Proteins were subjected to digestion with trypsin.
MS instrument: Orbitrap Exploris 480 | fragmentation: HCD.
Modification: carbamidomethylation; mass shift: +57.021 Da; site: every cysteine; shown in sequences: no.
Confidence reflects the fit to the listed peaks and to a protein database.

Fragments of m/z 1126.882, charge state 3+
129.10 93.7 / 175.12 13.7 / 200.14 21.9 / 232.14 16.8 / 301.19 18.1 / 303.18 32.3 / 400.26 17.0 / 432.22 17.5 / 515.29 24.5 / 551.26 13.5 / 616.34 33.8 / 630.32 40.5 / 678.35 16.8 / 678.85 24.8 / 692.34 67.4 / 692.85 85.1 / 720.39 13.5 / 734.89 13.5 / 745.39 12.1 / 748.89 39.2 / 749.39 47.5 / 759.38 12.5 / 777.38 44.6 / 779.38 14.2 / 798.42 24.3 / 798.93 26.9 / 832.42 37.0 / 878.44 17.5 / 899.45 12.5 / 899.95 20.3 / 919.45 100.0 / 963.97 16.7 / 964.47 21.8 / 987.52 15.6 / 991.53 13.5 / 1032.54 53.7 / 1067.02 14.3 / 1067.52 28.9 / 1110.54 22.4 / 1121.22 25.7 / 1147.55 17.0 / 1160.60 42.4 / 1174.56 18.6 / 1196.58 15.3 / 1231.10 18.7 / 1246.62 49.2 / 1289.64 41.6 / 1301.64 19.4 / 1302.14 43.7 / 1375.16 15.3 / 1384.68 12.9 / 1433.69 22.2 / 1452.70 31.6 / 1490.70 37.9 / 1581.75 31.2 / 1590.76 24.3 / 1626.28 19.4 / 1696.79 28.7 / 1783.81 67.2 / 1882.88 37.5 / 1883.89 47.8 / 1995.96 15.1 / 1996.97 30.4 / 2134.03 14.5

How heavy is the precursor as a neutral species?
It comes to 3377.624 Da, via (m/z − 1.00728) × 3.

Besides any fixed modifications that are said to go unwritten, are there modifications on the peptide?
No, nothing to report.

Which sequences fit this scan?
KATVDDFPLCVHLVSDEYEQLSSEALEAGR
P(correct): 99%

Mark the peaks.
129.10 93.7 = n/a / 175.12 13.7 = y1 / 200.14 21.9 = b2 / 232.14 16.8 = y2 / 301.19 18.1 = b3 / 303.18 32.3 = y3 / 400.26 17.0 = b4 / 432.22 17.5 = y4 / 515.29 24.5 = b5 / 551.26 13.5 = n/a / 616.34 33.8 = y6 / 630.32 40.5 = b6 / 678.35 16.8 = n/a / 678.85 24.8 = n/a / 692.34 67.4 = b12(2+) / 692.85 85.1 = b12(2+) iso1 / 720.39 13.5 = int. PLCVHL / 734.89 13.5 = n/a / 745.39 12.1 = y7 / 748.89 39.2 = b13(2+) / 749.39 47.5 = a7 / 759.38 12.5 = b7-H2O / 777.38 44.6 = b7 / 779.38 14.2 = n/a / 798.42 24.3 = b14(2+) / 798.93 26.9 = b14(2+) iso1 / 832.42 37.0 = y8 / 878.44 17.5 = n/a / 899.45 12.5 = b16(2+) / 899.95 20.3 = b16(2+) iso1 / 919.45 100.0 = y9 / 963.97 16.7 = b17(2+) / 964.47 21.8 = b17(2+) iso1 / 987.52 15.6 = b9 / 991.53 13.5 = n/a / 1032.54 53.7 = y10 / 1067.02 14.3 = y19(2+) / 1067.52 28.9 = y19(2+) iso1 / 1110.54 22.4 = n/a / 1121.22 25.7 = precursor-NH3(3+) / 1147.55 17.0 = b10 / 1160.60 42.4 = y11 / 1174.56 18.6 = n/a / 1196.58 15.3 = n/a / 1231.10 18.7 = n/a / 1246.62 49.2 = b11 / 1289.64 41.6 = y12 / 1301.64 19.4 = y23(2+) / 1302.14 43.7 = y23(2+) iso1 / 1375.16 15.3 = y24(2+) / 1384.68 12.9 = n/a / 1433.69 22.2 = n/a / 1452.70 31.6 = y13 / 1490.70 37.9 = n/a / 1581.75 31.2 = y14 / 1590.76 24.3 = n/a / 1626.28 19.4 = n/a / 1696.79 28.7 = y15 / 1783.81 67.2 = y16 / 1882.88 37.5 = y17 / 1883.89 47.8 = y17 iso1 / 1995.96 15.1 = y18 / 1996.97 30.4 = y18 iso1 / 2134.03 14.5 = n/a

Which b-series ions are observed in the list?
b2, b3, b4, b5, b6, b7, b9, b10, b11, b12, b13, b14, b16 and b17.

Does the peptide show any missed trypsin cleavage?
Missed cleavages: 1; C-terminal to K1.